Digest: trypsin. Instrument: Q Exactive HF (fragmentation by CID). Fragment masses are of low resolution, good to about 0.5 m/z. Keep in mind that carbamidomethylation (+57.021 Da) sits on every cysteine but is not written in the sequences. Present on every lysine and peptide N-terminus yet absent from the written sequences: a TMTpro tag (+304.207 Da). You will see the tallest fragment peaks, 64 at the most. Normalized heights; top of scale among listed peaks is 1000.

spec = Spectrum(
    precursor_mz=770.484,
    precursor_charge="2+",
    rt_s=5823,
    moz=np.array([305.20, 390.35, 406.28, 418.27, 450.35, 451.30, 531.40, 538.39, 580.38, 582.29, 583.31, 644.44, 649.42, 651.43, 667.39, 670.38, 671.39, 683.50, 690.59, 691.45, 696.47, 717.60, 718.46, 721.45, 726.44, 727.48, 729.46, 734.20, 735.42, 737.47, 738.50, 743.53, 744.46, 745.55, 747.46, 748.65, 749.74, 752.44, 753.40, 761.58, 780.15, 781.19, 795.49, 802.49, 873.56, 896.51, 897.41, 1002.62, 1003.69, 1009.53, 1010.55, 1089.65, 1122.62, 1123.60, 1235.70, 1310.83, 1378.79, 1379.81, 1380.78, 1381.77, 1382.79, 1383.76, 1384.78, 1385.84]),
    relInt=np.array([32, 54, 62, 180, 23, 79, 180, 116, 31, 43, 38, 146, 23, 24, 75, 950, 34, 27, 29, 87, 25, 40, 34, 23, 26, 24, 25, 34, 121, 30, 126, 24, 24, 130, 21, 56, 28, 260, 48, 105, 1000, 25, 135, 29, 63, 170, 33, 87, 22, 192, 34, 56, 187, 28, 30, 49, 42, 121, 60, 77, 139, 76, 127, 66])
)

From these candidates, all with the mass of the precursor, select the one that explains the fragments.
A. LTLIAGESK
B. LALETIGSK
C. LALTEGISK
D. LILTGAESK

Candidate D. How many b and y ions does each candidate match? 10 for A, 6 for B, 7 for C and 16 for D.

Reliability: 99%
Assigned peaks:
451.30	y(1)+
538.39	y(2)+
667.39	y(3)+
738.50	y(4)+
795.49	y(5)+
896.51	y(6)+
1009.53	y(7)+
1122.62	y(8)+
418.27	b(1)+
531.40	b(2)+
644.44	b(3)+
745.55	b(4)+
802.49	b(5)+
873.56	b(6)+
1002.62	b(7)+
1089.65	b(8)+
649.42	y(3)-H2O+
721.45	y(4)-NH3+
390.35	a(1)+
717.60	a(4)+
761.58	precursor-H2O++
897.41	y(6)+ iso1
1003.69	b(7)+ iso1
1010.55	y(7)+ iso1
1123.60	y(8)+ iso1